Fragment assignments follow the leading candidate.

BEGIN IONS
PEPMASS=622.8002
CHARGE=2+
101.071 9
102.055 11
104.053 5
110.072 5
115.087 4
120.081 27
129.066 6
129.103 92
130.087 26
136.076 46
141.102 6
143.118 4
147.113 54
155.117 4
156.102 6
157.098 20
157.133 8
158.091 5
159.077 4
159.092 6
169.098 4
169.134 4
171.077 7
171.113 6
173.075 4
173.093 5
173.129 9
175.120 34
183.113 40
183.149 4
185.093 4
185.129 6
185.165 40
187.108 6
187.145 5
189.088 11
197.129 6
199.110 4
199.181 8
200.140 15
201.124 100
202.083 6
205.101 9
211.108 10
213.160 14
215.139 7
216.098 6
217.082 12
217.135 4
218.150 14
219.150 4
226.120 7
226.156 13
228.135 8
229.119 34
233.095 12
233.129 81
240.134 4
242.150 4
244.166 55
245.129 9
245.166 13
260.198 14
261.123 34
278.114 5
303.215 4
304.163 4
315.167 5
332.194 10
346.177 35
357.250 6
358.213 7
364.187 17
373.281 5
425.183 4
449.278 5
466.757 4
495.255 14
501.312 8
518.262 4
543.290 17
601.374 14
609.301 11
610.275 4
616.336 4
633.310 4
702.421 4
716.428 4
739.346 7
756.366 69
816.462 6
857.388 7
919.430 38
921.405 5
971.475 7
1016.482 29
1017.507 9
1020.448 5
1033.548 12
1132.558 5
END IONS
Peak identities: 147.113 is y1 +K, 218.150 is y2 +A, 332.194 is y3 +N, 495.255 is y4 +Y, 609.301 is y5 +N, 756.366 is y6 +F, 919.430 is y7 +Y, 1016.482 is y8 +P, 229.119 is b2 +EV, 129.103 is y1-H2O, 130.087 is y1-NH3, 200.140 is y2-H2O, 315.167 is y3-NH3, 739.346 is y6-NH3, 211.108 is b2-H2O, 102.055 is a1, 201.124 is a2, 425.183 is internal YFN, 120.081 is imm(F), 136.076 is imm(Y)
Likeliest peptide: EVPYFNYNAK 99%
Molecular formula: C59H81N13O17; Theoretical neutral mass: 1243.5873 Da; Protein: Nucleosome-remodeling factor subunit BPTF (BPTF, Q12830); Protein positions: 1865-1874; Taxon: Homo sapiens; Measured neutral mass: 1243.586 Da; Stretches of unproven order: E1-V2

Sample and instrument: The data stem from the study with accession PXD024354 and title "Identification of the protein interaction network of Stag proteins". The sample originates from Homo sapiens. Sample conditions: strain: HCT116 RAD21-mAID-mClover OsTIR1; material: chromatin-bound protein immunoprecipitate. enzyme=trypsin. Which instrument? Q Exactive. Peaks come from MaxQuant's processed lists, in which most multiply charged fragments are given as 1+.